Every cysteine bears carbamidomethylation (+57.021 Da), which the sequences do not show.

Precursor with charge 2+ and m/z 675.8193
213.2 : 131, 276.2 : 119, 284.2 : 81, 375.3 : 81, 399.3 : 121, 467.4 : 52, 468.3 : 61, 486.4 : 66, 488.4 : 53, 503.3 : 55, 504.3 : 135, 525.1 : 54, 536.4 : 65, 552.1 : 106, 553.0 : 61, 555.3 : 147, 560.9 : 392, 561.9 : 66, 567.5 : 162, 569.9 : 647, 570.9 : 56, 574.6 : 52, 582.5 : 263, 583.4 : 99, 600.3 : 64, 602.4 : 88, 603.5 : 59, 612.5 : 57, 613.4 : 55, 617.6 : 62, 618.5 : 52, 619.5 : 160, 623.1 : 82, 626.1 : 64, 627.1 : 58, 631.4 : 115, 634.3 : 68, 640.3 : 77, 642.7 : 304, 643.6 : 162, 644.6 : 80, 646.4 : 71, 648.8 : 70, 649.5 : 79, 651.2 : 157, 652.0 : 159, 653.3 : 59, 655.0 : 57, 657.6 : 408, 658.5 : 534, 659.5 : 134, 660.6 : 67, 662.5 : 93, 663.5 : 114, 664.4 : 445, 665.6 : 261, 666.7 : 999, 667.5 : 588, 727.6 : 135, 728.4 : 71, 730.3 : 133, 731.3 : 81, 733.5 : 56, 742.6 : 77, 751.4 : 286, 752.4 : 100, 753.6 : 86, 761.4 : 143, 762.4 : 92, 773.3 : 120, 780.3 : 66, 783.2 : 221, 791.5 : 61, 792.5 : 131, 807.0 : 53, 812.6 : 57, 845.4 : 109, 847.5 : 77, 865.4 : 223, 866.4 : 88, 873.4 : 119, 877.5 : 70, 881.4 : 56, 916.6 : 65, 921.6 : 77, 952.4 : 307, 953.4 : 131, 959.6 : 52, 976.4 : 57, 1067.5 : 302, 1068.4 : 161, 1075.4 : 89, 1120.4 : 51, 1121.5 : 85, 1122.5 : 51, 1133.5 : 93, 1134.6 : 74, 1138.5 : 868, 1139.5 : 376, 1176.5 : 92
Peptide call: LVADSNSCEVTR (prob. 99%)
Calculated mass: 1349.6245 Da
Error: -0.4 ppm
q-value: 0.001
From protein: Uncharacterized protein (A0A8W8JRR8)
Location: 29-40
Species: Magallana gigas
Observed mass: 1349.624 Da
Order taken from the database: none
Fragment annotation: b2 at 213.2, y2 at 276.2, b3 at 284.2, y3 at 375.3, b4 at 399.3, b5-H2O at 468.3, y4 at 504.3, y10-H2O++ at 560.9, y10++ at 569.9, b6 at 600.3, y11++ at 619.5, y5 at 664.4, prec-H2O++ at 666.7, y6 at 751.4, y6 13C at 752.4, y7 at 865.4, y7 13C at 866.4, y8 at 952.4, y8 13C at 953.4, b9 at 976.4, y9 at 1067.5, y9 13C at 1068.4, b10 at 1075.4, y10-H2O at 1120.4, y10-NH3 at 1121.5, y10-NH3 13C at 1122.5, y10 at 1138.5, y10 13C at 1139.5, b11 at 1176.5

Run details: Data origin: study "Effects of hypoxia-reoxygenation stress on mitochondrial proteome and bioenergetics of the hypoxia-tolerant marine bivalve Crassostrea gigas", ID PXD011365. Sample: Magallana gigas. Recorded for this sample: material: gill mitochondria; extract: phosphoprotein-enriched mitochondrial proteins. Proteins were cut into peptides with trypsin. Peptide fragmentation: CID. Fragments were measured at unit resolution, so match them within 0.5 m/z.